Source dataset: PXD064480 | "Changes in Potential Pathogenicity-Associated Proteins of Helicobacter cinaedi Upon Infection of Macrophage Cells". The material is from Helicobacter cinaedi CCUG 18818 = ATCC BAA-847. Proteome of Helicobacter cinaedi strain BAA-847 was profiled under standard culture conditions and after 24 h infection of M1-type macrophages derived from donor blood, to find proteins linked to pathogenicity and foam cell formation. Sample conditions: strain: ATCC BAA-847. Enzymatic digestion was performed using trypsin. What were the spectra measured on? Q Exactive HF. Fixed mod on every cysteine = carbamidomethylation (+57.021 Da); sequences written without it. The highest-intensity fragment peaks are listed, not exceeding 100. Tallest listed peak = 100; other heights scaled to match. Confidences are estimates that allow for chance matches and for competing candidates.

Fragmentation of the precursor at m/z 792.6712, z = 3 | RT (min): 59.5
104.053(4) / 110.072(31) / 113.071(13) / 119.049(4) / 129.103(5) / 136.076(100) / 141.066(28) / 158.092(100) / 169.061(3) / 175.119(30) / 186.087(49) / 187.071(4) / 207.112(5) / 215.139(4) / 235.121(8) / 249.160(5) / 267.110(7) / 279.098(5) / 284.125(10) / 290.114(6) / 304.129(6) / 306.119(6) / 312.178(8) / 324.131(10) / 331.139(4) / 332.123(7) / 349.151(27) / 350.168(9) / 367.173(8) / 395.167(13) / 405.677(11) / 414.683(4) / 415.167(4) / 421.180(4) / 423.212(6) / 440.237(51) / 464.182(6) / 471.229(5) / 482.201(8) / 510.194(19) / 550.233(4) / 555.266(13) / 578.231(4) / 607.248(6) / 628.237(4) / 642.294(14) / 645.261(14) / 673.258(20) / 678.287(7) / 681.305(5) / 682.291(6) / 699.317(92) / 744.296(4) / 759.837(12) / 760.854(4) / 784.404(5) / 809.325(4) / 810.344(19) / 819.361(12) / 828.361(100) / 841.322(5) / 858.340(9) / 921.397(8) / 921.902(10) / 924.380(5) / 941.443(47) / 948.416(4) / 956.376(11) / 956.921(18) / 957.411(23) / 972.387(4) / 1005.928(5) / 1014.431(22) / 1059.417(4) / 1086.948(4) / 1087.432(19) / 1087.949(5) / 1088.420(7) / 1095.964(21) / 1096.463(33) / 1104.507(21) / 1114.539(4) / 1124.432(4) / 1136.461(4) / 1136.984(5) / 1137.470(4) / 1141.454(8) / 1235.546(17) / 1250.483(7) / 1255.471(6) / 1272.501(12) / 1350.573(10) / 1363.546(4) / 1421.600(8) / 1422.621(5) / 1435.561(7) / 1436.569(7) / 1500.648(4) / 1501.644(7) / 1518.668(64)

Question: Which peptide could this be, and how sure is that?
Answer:
  NAYDAGEHPADMYLEGSDQHR	99%

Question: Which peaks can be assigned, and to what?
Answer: 175.119 is y1 | 312.178 is y2 | 440.237 is y3 | 555.266 is y4 | 642.294 is y5 | 699.317 is y6 | 828.361 is y7 | 414.683 is y7++ | 941.443 is y8 | 471.229 is y8++ | 1104.507 is y9 | 1235.546 is y10 | 1350.573 is y11 | 1421.600 is y12 | 1518.668 is y13 | 759.837 is y13++ | 921.397 is y16++ | 956.921 is y17++ | 1014.431 is y18++ | 1095.964 is y19++ | 186.087 is b2 | 349.151 is b3 | 464.182 is b4 | 858.340 is b8 | 1141.454 is b11 | 1272.501 is b12 | 1435.561 is b13 | 423.212 is y3-NH3 | 681.305 is y6-H2O | 682.291 is y6-NH3 | 810.344 is y7-H2O | 405.677 is y7-H2O++ | 1500.648 is y13-H2O | 1501.644 is y13-NH3 | 819.361 is y14-H2O++ | 1086.948 is y19-H2O++ | 169.061 is b2-NH3 | 331.139 is b3-H2O | 332.123 is b3-NH3 | 1124.432 is b11-NH3 | 1255.471 is b12-NH3 | 628.237 is b12-NH3++ | 158.092 is a2 | 187.071 is int DA | 235.121 is int HP | 267.110 is int EH | 279.098 is int YD | 284.125 is int PAD | 306.119 is int GEH-H2O | 324.131 is int GEH | 395.167 is int AGEH | 415.167 is int PADM | 421.180 is int GEHP | 578.231 is int PADMY | 104.053 is immonium M | 110.072 is immonium H | 136.076 is immonium Y | 921.902 is y16++ isotope | 1096.463 is y19++ isotope | 1436.569 is b13 isotope